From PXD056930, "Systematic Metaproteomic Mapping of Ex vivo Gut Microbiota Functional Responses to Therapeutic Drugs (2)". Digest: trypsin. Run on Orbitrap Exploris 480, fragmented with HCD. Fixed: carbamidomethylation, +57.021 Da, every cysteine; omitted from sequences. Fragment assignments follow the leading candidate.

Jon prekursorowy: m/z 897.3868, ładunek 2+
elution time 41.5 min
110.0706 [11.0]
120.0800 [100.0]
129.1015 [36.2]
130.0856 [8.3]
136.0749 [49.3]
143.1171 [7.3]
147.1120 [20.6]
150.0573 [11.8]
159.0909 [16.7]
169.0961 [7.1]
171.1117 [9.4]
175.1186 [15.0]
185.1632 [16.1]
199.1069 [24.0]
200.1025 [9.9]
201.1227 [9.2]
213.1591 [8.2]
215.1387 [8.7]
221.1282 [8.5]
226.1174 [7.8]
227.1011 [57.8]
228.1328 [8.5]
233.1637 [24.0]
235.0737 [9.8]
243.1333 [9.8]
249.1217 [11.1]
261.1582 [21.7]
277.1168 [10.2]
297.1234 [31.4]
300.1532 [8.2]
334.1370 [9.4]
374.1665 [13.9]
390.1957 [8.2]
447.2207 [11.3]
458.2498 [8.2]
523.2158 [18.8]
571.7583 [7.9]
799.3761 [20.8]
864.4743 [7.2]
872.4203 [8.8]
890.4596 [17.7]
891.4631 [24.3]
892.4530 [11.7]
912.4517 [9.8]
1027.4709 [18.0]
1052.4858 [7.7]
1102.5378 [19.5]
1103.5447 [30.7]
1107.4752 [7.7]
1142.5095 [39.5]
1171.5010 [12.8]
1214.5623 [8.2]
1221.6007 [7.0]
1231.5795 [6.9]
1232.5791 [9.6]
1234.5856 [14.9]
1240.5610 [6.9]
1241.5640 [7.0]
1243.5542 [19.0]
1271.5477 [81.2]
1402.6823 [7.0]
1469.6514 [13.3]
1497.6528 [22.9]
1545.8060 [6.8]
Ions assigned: 147.1120 y1 | 390.1957 y4 | 1171.5010 y11 | 129.1015 y1-H2O | 130.0856 y1-NH3 | 1107.4752 y11-CH4SO | 120.0800 immonium F
Best match: MGFTSVM(+15.99)MDGSLMADGK (35%); alternatively MGFTSVMM(+15.99)DGSLMADGK (20%); alternatively MGFTSVMMDGSLM(+15.99)ADGK (5%)
Neutral mass: 1792.759 Da
Likely interfering peptide: LFEGIEPDPSVETVMK (2+), giving 261.1582 b2 | 447.2207 b4 | 890.4596 y8 | 1102.5378 y10 | 1231.5795 y11